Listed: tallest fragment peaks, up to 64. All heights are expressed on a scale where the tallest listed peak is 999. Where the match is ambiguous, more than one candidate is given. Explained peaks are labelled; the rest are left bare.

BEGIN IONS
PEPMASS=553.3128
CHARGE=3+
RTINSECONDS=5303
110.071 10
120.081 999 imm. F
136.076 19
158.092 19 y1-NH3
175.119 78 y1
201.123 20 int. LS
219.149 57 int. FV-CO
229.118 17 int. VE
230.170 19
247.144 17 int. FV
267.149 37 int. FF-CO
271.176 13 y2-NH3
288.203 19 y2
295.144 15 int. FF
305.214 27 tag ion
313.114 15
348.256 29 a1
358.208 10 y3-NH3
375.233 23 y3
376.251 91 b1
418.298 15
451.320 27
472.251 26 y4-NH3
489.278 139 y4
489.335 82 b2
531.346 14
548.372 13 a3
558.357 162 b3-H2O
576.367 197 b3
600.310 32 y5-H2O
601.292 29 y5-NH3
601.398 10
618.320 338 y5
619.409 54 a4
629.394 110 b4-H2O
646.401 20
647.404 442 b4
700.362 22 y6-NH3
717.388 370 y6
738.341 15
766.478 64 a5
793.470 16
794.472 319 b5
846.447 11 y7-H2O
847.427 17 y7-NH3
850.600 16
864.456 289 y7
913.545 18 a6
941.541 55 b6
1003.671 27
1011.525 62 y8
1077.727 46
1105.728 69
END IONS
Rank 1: (tmtpro)-ALSAFFVENSLR, 99%
Chemical formula: C70[13C]7H121N17[15N]2O21 | Error: +0.3 ppm | Intensity explained: 93% | From protein: Conserved oligomeric Golgi complex subunit 6 (Cog6, Q68FP9) | Protein's organism: Rattus norvegicus

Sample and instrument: Species: Rattus norvegicus. Proteolysis was carried out with trypsin. Instrument = Q Exactive HF.